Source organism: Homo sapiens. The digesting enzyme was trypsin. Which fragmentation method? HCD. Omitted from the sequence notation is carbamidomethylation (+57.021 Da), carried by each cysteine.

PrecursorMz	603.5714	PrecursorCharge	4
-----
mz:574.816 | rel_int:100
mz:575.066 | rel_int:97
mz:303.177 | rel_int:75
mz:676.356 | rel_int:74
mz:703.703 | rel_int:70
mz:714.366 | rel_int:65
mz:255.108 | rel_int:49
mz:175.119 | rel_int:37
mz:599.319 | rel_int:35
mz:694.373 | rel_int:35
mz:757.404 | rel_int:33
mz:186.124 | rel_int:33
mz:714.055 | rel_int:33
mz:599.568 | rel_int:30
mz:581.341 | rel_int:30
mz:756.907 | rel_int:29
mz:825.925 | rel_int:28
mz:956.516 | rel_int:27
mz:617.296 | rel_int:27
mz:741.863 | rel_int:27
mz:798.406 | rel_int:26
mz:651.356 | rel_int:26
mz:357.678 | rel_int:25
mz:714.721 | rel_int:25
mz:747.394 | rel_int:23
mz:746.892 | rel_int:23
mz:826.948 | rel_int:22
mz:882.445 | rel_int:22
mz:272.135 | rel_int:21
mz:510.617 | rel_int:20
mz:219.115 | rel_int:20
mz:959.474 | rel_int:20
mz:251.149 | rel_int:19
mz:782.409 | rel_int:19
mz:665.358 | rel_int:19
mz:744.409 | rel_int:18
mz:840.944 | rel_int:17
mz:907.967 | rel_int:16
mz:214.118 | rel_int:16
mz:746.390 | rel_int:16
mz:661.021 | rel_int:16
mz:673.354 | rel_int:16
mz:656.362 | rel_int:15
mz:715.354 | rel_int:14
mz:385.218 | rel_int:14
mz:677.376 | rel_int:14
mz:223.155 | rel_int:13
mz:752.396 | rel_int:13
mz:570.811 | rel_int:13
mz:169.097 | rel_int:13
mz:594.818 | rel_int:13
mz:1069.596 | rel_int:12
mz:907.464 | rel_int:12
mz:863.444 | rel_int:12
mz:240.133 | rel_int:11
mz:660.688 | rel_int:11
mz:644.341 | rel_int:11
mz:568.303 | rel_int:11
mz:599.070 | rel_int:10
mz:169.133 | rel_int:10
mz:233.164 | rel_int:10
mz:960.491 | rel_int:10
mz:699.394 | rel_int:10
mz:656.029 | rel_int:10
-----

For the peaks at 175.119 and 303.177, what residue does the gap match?
A gap of 128.058 fits glutamine (Q), residue mass 128.059.

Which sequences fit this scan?
1) DRIPVYSAFRAPRPAPGGAEQR	very strong

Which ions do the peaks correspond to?
175.119 y1
303.177 y2
617.296 y6
714.366 y7
357.678 y7++
882.445 y9
568.303 y11++
676.356 y19+++
714.055 y20+++
574.816 y21++++
272.135 b2
385.218 b3
581.341 b5
744.409 b6
510.617 b13+++
660.688 b19+++
703.703 b20+++
746.390 b21+++
673.354 y13-NH3++
746.892 y14-NH3++
782.409 y15-NH3++
825.925 y16-NH3++
907.464 y17-NH3++
956.516 y18-H2O++
255.108 b2-NH3
594.818 b10-NH3++
756.907 b13-NH3++
840.944 b15-NH3++
599.070 precursor-H2O++++
599.319 precursor-NH3++++
169.097 internal AP
575.066 y21++++ 13C
599.568 precursor-NH3++++ 13C
661.021 b19+++ 13C
747.394 y14-NH3++ 13C
757.404 b13-NH3++ 13C
907.967 y17-NH3++ 13C